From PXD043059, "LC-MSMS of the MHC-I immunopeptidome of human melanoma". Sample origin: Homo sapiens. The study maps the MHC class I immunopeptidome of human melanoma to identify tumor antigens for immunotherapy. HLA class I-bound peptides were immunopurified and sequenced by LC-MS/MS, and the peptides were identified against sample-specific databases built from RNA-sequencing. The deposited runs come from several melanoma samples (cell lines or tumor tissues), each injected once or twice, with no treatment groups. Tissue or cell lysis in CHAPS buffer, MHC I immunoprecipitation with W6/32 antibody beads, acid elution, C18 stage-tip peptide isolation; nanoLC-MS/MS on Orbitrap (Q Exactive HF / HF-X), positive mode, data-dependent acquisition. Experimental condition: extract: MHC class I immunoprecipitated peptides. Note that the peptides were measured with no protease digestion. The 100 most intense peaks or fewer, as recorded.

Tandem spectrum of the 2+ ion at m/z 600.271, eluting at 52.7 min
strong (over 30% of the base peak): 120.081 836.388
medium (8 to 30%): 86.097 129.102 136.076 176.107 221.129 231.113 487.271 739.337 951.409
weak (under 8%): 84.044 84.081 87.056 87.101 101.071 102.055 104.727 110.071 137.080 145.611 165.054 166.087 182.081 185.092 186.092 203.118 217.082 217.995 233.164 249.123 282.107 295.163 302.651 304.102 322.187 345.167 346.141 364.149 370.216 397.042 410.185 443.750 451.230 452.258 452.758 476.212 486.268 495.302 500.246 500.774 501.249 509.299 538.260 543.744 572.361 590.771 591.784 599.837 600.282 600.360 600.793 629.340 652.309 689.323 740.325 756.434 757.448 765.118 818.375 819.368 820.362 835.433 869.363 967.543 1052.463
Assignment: FTDPSNSERF
Certainty: confident
Modified residues: none
Chemical formula: C52H74N14O19
Share of listed intensity explained: 61%
Bonds covered: 9 of 9
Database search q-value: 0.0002
Matched peaks: imm(E-H2O) (84.044), imm(N) (87.056), imm(E) (102.055), imm(F) (120.081), y1 (166.087), int(PS) (185.092), int(TD) (217.082), a2 (221.129), b2-H2O (231.113), b2 (249.123), y2 (322.187), b3-H2O (346.141), b3 (364.149), y7-NH3^2 (410.185), y3 (451.230), y8^2 (476.212), y4 (538.260), y5 (652.309), y6 (739.337), y7-H2O (818.375), y7-NH3 (819.368), y7 (836.388), y8 (951.409), y9 (1052.463)